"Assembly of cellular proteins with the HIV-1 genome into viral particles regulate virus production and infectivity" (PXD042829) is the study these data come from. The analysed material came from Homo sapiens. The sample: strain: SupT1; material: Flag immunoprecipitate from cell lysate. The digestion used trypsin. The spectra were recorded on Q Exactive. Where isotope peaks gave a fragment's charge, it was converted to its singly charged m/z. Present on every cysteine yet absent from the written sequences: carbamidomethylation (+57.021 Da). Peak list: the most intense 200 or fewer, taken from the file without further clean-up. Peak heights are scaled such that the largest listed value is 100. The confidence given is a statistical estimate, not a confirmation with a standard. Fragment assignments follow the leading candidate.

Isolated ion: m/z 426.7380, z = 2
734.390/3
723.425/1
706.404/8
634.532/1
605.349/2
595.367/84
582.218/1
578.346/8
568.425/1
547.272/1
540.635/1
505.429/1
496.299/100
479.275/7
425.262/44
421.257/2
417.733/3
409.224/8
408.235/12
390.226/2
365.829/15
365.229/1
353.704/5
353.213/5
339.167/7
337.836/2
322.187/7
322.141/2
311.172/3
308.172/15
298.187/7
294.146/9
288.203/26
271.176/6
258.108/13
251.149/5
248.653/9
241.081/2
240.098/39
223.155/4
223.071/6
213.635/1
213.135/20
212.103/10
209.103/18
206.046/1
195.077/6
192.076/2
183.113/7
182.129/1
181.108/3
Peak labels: y2 = 288.20 | y4 = 496.30 | y4^2 = 248.65 | y5 = 595.37 | y5^2 = 298.19 | y6 = 723.43 | b2 = 258.11 | y2-NH3 = 271.18 | y3-NH3 = 408.24 | y4-NH3 = 479.28 | y5-NH3 = 578.35 | y6-NH3 = 706.40 | y6-NH3^2 = 353.70 | b2-H2O = 240.10 | b2-NH3 = 241.08 | b3-H2O = 339.17 | prec-H2O^2 = 417.73 | int AH-CO = 181.11 | int AH = 209.10 | int HI-CO = 223.16 | int HI = 251.15 | int VAH = 308.17 | int AHI = 322.19 | int VAHI = 421.26
ID: EQVAHIR (0.98)
Explained intensity: 71%; Bond coverage: 4 of 6; From protein: Serine/threonine-protein kinase 38-like (STK38L, Q9Y2H1); Residues: 130-136; Taxon: Homo sapiens